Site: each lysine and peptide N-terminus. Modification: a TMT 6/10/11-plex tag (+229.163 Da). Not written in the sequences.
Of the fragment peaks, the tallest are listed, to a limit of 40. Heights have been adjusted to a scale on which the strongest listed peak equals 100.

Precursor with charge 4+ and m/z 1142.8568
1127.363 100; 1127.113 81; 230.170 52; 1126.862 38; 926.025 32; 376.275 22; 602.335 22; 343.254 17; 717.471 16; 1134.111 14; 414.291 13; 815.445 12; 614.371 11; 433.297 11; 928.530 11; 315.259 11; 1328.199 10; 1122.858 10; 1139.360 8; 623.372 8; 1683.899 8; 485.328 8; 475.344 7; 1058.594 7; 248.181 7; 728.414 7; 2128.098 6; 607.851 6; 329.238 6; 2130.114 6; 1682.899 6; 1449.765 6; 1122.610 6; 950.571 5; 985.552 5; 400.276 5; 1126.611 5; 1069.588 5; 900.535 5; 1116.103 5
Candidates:
1) IAAENSIGM[+15.9949]GPFVETTEELVIRDPITVPERPEDLEVK, 0.90
Modifications: oxidation on M9 | Theoretical neutral mass: 4567.4137 Da | Precursor error: -3.4 ppm | Backbone bonds with an ion: 14 of 36 | From protein: Titin (TTN, A0A5F5PKC5) | Residues: 17580-17616 | Protein's organism: Equus caballus | Precursor neutral mass: 4567.398 Da | Order taken from the database: M9-D23, P24-E29, P31-D33, L34-E35
Peak identities:
230.17 → whole tag
315.26 → a1+
343.25 → b1+
376.28 → y1+
414.29 → b2+
475.34 → y2+
485.33 → b3+
607.85 → y8++
614.37 → b4+
717.47 → y4+
728.41 → b5+
815.45 → b6+
900.54 → a7+
926.03 → y14++
928.53 → b7+
985.55 → b8+
1058.59 → y7+
1126.86 → parent-CH4SO++++
1127.11 → parent-CH4SO++++ 13C
1127.36 → parent-CH4SO++++ 13C2

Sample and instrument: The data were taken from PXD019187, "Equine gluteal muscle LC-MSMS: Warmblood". Origin (species): Equus caballus. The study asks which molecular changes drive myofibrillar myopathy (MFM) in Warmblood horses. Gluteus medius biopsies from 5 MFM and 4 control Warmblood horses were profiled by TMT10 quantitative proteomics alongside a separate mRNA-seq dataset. Recorded for this sample: strain: Warmblood; material: gluteus medius muscle; mixed groups: myofibrillar myopathy and control horses in one TMT10 set; extract: RIPA buffer protein extract, tryptic peptides. Enzyme: trypsin. What were the spectra measured on? Q Exactive HF.